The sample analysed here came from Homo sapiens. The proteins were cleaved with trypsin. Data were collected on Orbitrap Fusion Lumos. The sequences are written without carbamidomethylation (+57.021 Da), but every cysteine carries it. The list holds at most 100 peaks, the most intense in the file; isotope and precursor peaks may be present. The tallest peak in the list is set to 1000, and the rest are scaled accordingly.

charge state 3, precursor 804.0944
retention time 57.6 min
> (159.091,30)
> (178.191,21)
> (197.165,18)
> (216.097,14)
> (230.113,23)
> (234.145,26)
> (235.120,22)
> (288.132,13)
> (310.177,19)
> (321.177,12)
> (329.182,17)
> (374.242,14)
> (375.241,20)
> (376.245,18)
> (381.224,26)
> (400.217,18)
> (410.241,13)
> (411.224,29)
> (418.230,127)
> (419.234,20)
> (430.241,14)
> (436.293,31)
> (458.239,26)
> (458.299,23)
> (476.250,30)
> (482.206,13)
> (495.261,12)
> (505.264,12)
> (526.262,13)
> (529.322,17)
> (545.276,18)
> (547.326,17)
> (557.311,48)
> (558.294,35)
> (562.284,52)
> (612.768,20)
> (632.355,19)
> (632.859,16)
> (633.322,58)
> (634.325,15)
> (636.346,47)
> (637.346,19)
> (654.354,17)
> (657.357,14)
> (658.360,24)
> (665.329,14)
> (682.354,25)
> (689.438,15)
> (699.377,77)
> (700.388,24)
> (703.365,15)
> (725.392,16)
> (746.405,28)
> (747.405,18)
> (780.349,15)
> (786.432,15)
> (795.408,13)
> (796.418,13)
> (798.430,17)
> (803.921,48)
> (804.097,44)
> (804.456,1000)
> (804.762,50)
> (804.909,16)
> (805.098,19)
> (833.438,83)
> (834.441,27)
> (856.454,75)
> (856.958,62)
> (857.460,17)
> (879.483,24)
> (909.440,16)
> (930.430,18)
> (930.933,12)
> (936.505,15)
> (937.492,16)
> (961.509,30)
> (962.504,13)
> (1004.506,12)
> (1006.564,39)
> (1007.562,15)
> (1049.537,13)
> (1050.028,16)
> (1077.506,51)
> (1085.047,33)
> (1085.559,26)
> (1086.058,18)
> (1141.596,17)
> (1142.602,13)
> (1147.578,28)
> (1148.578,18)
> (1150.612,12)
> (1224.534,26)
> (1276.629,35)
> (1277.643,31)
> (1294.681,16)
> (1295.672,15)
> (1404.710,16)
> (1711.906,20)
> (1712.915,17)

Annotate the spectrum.
234.145 is y2, 321.177 is y3, 418.230 is y4, 505.264 is y5, 562.284 is y6, 633.322 is y7, 746.405 is y8, 833.438 is y9, 961.509 is y10, 1147.578 is y11, 1276.629 is y12, 1404.710 is y13, 1711.906 is y16, 856.454 is y16^2, 1049.537 is y20^2, 1085.047 is y21^2, 1141.596 is y22^2, 699.377 is b7, 1006.564 is b10, 632.355 is b12^2, 725.392 is b13^2, 400.217 is y4-18, 682.354 is b7-17, 798.430 is p-17^3, 804.097 is p^3, 216.097 is internal SQ, 329.182 is internal QSL, 436.293 is internal PPLK, 557.311 is internal LKEW, 159.091 is imm(W), 419.234 is y4 iso1, 632.859 is b12^2 iso1, 634.325 is y7 iso1, 747.405 is y8 iso1, 834.441 is y9 iso1, 856.958 is y16^2 iso1, 857.460 is y16^2 iso2, 962.504 is y10 iso1, 1007.562 is b10 iso1, 1148.578 is y11 iso1, 1277.643 is y12 iso1, 1712.915 is y16 iso1

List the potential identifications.
KLASQGNPPLKEWQSLAGSPSSK
P(correct): 0.99

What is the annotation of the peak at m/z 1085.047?
mz=1085.047; ion=y21^2; description=the last 21 residues (ASQGNPPLKEWQSLAGSPSSK), charge 2+

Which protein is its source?
Peroxisomal bifunctional enzyme (EHHADH, Q08426), residues 700 to 722.

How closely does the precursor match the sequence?
The mass error is -1.6 ppm, as the calculated m/z is 804.0957.

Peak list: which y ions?
y2, y3, y4, y5, y6, y7, y8, y9, y10, y11, y12, y13, y16, y20, y21 and y22.